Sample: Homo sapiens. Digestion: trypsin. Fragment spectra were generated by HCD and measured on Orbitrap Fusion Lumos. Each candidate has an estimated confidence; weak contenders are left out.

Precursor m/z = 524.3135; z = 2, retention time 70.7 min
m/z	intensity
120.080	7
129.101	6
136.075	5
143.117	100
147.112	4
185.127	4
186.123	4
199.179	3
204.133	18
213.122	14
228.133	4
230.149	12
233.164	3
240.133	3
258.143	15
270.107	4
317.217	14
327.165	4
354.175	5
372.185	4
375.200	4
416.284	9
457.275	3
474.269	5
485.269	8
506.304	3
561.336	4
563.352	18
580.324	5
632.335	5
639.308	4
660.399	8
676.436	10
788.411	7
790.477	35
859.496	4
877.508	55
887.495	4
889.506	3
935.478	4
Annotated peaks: 147.11 -> y1, 204.13 -> y2, 317.22 -> y3, 416.28 -> y4, 563.35 -> y5, 676.44 -> y6, 790.48 -> y7, 877.51 -> y8, 258.14 -> b2, 372.19 -> b3, 485.27 -> b4, 632.34 -> b5, 129.10 -> y1-H2O, 186.12 -> y2-H2O, 859.50 -> y8-H2O, 240.13 -> b2-H2O, 354.18 -> b3-H2O, 143.12 -> a1, 230.15 -> a2, 457.28 -> a4, 228.13 -> internal NI, 375.20 -> internal NIF, 474.27 -> internal NIFV, 120.08 -> imm(F)
Best match: [+57.0215]-LSNIFVIGK [leaning, 80%]